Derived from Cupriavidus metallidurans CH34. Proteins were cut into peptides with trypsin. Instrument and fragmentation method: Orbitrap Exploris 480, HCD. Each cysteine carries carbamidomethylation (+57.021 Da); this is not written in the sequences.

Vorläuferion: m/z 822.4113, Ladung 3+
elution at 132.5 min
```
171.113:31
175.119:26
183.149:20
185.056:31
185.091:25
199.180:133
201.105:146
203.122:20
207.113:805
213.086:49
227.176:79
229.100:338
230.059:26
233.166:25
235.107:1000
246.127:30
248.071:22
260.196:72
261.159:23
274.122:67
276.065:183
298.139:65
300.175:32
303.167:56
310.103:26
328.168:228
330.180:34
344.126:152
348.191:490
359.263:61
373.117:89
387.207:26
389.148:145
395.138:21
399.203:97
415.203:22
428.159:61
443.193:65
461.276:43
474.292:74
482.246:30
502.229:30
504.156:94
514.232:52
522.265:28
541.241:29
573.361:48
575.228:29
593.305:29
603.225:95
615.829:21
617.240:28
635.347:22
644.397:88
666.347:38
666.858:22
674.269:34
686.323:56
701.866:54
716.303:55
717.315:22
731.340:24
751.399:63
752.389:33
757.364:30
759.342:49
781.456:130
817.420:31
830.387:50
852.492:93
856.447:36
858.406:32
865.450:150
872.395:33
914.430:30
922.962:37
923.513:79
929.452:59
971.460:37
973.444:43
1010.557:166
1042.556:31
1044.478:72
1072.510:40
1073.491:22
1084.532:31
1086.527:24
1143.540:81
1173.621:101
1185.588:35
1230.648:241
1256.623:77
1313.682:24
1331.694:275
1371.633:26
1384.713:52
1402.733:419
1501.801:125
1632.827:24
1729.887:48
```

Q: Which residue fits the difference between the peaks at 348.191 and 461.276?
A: The separation is 113.085, consistent with leucine or isoleucine (L/I) at residue mass 113.084.

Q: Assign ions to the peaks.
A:
- 171.113: internal-VA
- 185.091: internal-DP-CO
- 199.180: internal-IL-CO
- 201.105: internal-PM-CO
- 207.113: a2
- 213.086: internal-DP
- 227.176: internal-IL
- 229.100: internal-PM
- 233.166: internal-FI-CO
- 235.107: b2
- 246.127: internal-LC-CO
- 248.071: internal-CD-CO
- 260.196: y2
- 261.159: internal-FI
- 274.122: internal-LC
- 276.065: internal-CD
- 328.168: internal-PMV
- 330.180: b3-H2O
- 344.126: internal-DPM
- 348.191: b3
- 359.263: y3
- 373.117: internal-CDP
- 387.207: internal-ILC
- 389.148: internal-LCD
- 399.203: internal-PMVA
- 443.193: internal-DPMV
- 461.276: b4
- 474.292: y4
- 502.229: internal-ILCD
- 504.156: internal-CDPM
- 573.361: y5
- 615.829: y12(2+)
- 644.397: y6
- 666.347: y13(2+)
- 701.866: y14(2+)
- 751.399: y15(2+)
- 781.456: y7
- 852.492: y8
- 856.447: y17-H2O(2+)
- 865.450: y17(2+)
- 922.962: y18(2+)
- 1010.557: y10
- 1173.621: y11
- 1230.648: y12
- 1313.682: y13-H2O
- 1331.694: y13
- 1384.713: y14-H2O
- 1402.733: y14
- 1501.801: y15
- 1632.827: y16
- 1729.887: y17

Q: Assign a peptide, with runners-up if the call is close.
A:
1. SFILCDPMVATGYSAAHAVDVLK 0.99

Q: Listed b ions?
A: b2, b3 and b4.

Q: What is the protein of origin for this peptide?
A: Uracil phosphoribosyltransferase (upp, Q1LQA2), residues 130 to 152.